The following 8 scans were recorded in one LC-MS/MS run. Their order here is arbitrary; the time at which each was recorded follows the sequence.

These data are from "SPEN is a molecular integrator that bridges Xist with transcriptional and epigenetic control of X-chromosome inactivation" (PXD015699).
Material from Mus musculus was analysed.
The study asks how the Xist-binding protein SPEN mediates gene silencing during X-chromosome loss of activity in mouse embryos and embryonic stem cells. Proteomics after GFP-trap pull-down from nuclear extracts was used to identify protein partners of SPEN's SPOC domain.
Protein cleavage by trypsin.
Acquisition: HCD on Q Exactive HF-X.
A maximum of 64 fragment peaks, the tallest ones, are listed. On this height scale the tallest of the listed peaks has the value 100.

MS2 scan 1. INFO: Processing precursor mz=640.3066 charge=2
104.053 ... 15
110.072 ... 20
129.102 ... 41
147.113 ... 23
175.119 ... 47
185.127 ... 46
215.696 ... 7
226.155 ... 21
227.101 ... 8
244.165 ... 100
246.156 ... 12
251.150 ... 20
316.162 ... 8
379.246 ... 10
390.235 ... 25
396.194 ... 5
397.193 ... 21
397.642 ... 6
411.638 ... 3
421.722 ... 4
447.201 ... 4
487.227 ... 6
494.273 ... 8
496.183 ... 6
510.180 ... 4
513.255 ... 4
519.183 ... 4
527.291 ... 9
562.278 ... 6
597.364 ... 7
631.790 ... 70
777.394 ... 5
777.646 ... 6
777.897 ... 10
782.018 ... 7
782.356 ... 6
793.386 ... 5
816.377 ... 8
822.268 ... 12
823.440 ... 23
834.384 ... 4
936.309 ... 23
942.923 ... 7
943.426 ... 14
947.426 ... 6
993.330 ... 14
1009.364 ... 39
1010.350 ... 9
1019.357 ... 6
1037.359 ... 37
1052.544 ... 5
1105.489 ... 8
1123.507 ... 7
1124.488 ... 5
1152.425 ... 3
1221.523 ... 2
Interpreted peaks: y1 at 175.119 | y2 at 246.156 | y7 at 793.386 | y7++ at 397.193 | y10 at 1123.507 | b4 at 487.227 | b7 at 816.377 | b8 at 947.426 | b10 at 1105.489 | y3-NH3 at 316.162 | y4-NH3 at 447.201 | precursor-NH3++ at 631.790 | imm M at 104.053
Plausible peptides:
1) RSNEETVMSAR (confident, 99%)
Recorded at 23.0 min

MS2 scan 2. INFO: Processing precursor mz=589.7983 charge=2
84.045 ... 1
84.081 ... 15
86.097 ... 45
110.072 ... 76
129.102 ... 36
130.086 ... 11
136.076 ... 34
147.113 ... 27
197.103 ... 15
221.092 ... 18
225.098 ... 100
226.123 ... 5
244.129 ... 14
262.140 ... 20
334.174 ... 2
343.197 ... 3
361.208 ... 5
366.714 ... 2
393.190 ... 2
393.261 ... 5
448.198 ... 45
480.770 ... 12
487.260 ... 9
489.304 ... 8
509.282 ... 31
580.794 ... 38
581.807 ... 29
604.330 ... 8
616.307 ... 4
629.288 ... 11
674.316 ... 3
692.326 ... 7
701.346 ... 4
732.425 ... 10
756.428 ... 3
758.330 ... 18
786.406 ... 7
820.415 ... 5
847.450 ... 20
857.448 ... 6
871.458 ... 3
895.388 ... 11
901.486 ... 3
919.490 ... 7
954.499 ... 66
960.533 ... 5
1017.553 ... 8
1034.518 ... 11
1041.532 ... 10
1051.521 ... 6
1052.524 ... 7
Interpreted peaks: y2 at 244.129 | y4 at 487.260 | y5 at 616.307 | y7 at 786.406 | y8 at 857.448 | y9 at 954.499 | y10 at 1041.532 | b2 at 225.098 | b4 at 393.190 | b7 at 692.326 | b7-H2O at 674.316 | a2 at 197.103 | precursor-H2O++ at 580.794 | imm E-H2O at 84.045 | imm L/I at 86.097 | imm H at 110.072
Plausible peptides:
1) HSPAGLESRPQ (confident, 99%)
Recorded at 22.3 min

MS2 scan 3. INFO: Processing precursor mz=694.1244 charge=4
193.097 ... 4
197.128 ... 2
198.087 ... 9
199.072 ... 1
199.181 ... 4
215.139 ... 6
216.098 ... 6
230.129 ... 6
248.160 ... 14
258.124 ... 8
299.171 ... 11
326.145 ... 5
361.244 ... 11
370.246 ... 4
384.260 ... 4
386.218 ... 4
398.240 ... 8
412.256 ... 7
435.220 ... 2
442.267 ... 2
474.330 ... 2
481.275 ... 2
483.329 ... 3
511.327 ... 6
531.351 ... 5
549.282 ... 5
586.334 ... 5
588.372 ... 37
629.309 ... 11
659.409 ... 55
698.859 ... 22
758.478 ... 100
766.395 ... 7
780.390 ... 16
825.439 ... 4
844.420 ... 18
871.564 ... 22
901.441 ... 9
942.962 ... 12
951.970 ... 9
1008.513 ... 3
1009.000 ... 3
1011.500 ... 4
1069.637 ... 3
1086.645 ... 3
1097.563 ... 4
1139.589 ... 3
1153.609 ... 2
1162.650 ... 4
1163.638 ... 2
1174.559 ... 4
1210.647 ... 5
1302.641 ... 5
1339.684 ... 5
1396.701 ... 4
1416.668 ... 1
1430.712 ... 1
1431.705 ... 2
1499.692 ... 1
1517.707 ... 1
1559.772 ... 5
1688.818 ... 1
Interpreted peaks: y2 at 248.160 | y3 at 361.244 | y4 at 474.330 | y5 at 531.351 | y6 at 588.372 | y7 at 659.409 | y8 at 758.478 | y9 at 871.564 | y11 at 1086.645 | b2 at 258.124 | b3 at 386.218 | b9 at 1097.563 | b9++ at 549.282 | b10 at 1210.647 | b11 at 1339.684 | b12 at 1396.701 | b12++ at 698.859 | b13 at 1559.772 | b13++ at 780.390 | b14++ at 844.420 | b15++ at 901.441 | b16++ at 951.970 | b17++ at 1008.513 | b16-H2O++ at 942.962 | a2 at 230.129 | int TI-H2O at 197.128 | int NT-H2O at 198.087 | int TI at 215.139 | int NT at 216.098 | int AGGL at 299.171
Plausible peptides:
1) WAKPKELEDLEGYQNTIVAGGLITK (confident, 99%)
Recorded at 71.7 min

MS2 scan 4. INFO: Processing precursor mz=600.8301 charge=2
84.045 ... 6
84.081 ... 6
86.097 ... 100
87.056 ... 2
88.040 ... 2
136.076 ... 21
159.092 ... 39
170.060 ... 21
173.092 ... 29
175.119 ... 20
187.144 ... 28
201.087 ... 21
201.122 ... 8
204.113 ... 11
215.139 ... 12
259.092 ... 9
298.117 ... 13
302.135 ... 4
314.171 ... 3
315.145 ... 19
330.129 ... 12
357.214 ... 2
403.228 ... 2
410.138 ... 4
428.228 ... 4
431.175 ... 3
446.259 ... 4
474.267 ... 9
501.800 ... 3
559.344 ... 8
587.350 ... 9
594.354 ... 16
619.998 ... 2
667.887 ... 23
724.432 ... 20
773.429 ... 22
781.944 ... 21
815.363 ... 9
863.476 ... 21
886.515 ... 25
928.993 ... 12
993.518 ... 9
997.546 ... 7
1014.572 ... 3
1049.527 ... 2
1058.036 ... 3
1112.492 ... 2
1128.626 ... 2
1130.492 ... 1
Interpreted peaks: y1 at 175.119 | y3 at 403.228 | y4 at 474.267 | y5 at 587.350 | y6 at 773.429 | y7 at 886.515 | y8 at 1014.572 | b2 at 315.145 | b3 at 428.228 | y8-NH3 at 997.546 | b2-NH3 at 298.117 | imm E-H2O at 84.045 | imm L/I at 86.097 | imm W at 159.092
Plausible peptides:
1) WQIWLAVER (confident, 99%)
Recorded at 77.8 min

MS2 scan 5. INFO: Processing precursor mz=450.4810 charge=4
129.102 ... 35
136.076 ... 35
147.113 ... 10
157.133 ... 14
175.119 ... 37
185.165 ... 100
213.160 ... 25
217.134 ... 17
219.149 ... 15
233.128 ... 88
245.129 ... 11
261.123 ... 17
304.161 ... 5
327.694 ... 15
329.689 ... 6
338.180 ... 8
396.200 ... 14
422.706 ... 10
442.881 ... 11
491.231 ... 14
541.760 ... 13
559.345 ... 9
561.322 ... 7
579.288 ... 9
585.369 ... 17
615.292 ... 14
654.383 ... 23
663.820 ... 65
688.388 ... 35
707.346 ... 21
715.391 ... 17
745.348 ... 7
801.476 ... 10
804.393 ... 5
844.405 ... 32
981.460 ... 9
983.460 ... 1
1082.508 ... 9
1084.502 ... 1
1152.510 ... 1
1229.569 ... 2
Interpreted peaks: y1 at 175.119 | y2 at 304.161 | y4 at 579.288 | y5 at 707.346 | y6 at 844.405 | y6++ at 422.706 | y7 at 981.460 | y7++ at 491.231 | y8 at 1082.508 | y8++ at 541.760 | y9 at 1229.569 | y9++ at 615.292 | y10++ at 663.820 | y10+++ at 442.881 | y11++ at 745.348 | b2 at 213.160 | b13-NH3++ at 804.393 | a2 at 185.165 | int PF-CO at 217.134 | int PY-CO at 233.128 | int PF at 245.129 | int PY at 261.123 | imm Y at 136.076
Plausible peptides:
1) VLPYPFTHHQQFER (confident, 99%)
Recorded at 44.7 min

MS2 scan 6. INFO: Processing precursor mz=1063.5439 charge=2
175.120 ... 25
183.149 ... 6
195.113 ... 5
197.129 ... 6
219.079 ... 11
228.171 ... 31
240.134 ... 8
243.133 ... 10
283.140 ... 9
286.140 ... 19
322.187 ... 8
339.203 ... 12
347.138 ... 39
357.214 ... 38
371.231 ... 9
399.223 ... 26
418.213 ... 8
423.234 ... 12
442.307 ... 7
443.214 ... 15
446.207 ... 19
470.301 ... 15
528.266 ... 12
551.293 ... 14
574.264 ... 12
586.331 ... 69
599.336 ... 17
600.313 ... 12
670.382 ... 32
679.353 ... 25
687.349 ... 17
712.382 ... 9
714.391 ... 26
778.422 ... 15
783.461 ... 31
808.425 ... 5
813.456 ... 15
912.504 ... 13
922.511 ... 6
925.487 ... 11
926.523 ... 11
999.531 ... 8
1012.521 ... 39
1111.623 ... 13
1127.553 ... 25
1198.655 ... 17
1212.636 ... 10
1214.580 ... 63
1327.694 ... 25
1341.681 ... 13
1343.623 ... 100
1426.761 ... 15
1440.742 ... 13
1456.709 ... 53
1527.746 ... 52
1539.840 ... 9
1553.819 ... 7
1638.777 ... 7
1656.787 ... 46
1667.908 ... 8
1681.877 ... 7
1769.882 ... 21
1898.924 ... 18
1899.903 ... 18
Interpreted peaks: y1 at 175.120 | y2 at 322.187 | y3 at 423.234 | y4 at 551.293 | y5 at 679.353 | y6 at 778.422 | y7 at 925.487 | y8 at 1012.521 | y9 at 1127.553 | y10 at 1214.580 | y11 at 1343.623 | y12 at 1456.709 | y13 at 1527.746 | y14 at 1656.787 | y15 at 1769.882 | y16 at 1898.924 | b2 at 228.171 | b3 at 357.214 | b4 at 470.301 | b5 at 599.336 | b6 at 670.382 | b7 at 783.461 | b8 at 912.504 | b9 at 999.531 | y14-H2O at 1638.777 | b3-H2O at 339.203 | int EI at 243.133 | int KEI at 371.231 | int EIEA at 443.214
Plausible peptides:
1) VKEIEAIESDSFVQQTFR (confident, 99%)
Recorded at 64.0 min

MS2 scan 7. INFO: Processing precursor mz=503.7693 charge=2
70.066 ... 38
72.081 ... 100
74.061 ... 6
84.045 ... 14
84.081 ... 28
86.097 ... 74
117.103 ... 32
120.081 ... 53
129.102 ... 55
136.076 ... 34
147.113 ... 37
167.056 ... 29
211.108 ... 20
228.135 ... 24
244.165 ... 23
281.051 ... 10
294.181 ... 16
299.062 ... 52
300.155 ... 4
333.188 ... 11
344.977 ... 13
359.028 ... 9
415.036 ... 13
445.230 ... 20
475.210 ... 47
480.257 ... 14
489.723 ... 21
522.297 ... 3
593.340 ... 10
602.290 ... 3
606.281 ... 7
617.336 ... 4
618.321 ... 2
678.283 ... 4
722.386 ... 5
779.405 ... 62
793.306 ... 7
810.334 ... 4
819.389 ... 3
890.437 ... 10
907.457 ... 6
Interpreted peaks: y3 at 333.188 | y4 at 480.257 | y5 at 593.340 | y6 at 722.386 | y7 at 779.405 | y8 at 907.457 | b2 at 228.135 | y8-NH3 at 890.437 | y8-H2O++ at 445.230 | b2-NH3 at 211.108 | int GEL at 300.155 | imm V at 72.081 | imm E-H2O at 84.045 | imm L/I at 86.097 | imm F at 120.081
Plausible peptides:
1) VQGELFASR (confident, 99%)
Recorded at 39.3 min

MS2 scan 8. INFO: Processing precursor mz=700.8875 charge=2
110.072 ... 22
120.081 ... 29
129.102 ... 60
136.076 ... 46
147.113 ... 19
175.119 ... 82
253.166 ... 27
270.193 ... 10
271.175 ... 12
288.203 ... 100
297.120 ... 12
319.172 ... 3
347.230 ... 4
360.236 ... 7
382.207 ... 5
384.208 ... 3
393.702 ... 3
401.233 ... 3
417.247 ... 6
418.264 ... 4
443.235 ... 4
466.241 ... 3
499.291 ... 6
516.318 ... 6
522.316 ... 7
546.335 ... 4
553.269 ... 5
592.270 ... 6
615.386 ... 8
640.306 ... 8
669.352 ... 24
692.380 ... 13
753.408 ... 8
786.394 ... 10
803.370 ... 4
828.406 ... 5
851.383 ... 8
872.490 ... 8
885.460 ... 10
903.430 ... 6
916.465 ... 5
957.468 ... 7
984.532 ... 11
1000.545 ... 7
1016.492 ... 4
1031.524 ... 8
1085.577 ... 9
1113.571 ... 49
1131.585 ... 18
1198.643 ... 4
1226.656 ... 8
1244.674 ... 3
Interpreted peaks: y1 at 175.119 | y2 at 288.203 | y3 at 417.247 | y4 at 516.318 | y5 at 615.386 | y7 at 872.490 | y8 at 1000.545 | y9 at 1131.585 | b2 at 270.193 | b3 at 401.233 | b6 at 786.394 | b6++ at 393.702 | b7 at 885.460 | b7++ at 443.235 | b8 at 984.532 | b9 at 1113.571 | b10 at 1226.656 | y2-NH3 at 271.175 | y4-NH3 at 499.291 | b2-NH3 at 253.166 | b3-NH3 at 384.208 | a9 at 1085.577 | precursor-NH3++ at 692.380
Plausible peptides:
1) LRMQQEVVELR (confident, 99%)
Recorded at 43.4 min